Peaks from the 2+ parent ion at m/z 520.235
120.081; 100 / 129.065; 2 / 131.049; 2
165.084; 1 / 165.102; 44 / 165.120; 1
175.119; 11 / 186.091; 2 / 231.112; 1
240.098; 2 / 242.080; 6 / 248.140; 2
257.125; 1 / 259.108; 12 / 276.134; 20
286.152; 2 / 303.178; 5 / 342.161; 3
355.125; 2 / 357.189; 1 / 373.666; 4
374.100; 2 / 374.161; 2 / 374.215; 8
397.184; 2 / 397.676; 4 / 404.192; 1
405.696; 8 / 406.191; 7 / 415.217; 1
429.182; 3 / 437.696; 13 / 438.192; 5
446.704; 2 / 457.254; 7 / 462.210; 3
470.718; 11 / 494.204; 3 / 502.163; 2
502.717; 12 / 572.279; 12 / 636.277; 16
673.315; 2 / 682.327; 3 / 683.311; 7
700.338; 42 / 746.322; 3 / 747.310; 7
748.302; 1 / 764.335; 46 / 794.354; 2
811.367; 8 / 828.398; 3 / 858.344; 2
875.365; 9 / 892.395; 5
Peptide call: FQQDM[Oxidation]AQR
How sure: high
Modified residues: oxidation on M5
Molecular formula: C42H66N14O15S
Theoretical neutral mass: 1038.4553 Da
Explained intensity: 70%
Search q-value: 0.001
Organism: Ramazzottius varieornatus
Neutral mass: 1038.455 Da
Order not shown by the fragments: D4-M5
Explained peaks: 175.119 is y1 | 303.178 is y2 | 374.215 is y3 | 636.277 is y5 | 764.335 is y6 | 892.395 is y7 | 446.704 is y7^2+ | 276.134 is b2 | 404.192 is b3 | 286.152 is y2-17 | 357.189 is y3-17 | 457.254 is y4-64 | 572.279 is y5-64 | 700.338 is y6-64 | 746.322 is y6-18 | 747.310 is y6-17 | 373.666 is y6-18^2+ | 374.161 is y6-17^2+ | 828.398 is y7-64 | 875.365 is y7-17 | 437.696 is y7-18^2+ | 438.192 is y7-17^2+ | 259.108 is b2-17 | 248.140 is a2 | 257.125 is internal QQ | 120.081 is imm F

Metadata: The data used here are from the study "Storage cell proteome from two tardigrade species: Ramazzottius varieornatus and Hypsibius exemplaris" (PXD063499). Species listed for the study: Ramazzottius varieornatus and Hypsibius exemplaris. Sample details: material: storage cells; treatment: starved 48 h. Enzymatic digestion was performed using trypsin. Acquired on Orbitrap Exploris 480 with HCD.